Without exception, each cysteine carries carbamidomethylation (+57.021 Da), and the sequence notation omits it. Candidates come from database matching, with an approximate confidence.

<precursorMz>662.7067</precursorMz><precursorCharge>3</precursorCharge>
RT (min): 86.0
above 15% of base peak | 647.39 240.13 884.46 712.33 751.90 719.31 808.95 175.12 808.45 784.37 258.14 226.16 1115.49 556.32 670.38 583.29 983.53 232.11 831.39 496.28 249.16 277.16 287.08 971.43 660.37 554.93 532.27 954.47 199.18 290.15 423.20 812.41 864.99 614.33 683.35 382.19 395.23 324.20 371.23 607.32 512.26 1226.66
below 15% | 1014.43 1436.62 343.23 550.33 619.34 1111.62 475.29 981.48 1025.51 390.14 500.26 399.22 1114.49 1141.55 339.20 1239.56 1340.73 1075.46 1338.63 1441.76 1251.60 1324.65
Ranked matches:
* GSLILYLDKVSHKLEDR (99%)
Chemical formula: C89H148N24O27 | Calculated mass: 1985.0946 Da | Mass error: +1.9 ppm | Matched intensity: 42% | Cleavages seen: 13 of 16 | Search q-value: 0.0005 | Order not fixed by the main ion series: G1-L3, L14-E15
Annotation: 175.12 y1 | 290.15 y2 | 532.27 y4 | 660.37 y5 | 399.22 y6++ | 884.46 y7 | 983.53 y8 | 1111.62 y9 | 556.32 y9++ | 1226.66 y10 | 670.38 y11++ | 751.90 y12++ | 808.45 y13++ | 864.99 y14++ | 258.14 b3 | 371.23 b4 | 240.13 b3-H2O | 343.23 a4 | 808.95 y13++ isotope

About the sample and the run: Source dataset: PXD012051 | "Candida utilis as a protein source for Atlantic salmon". Origin (species): Salmo salar. Conditions of this sample: material: blood plasma. Digestion protease: trypsin. Mass spectrometer used: Q Exactive.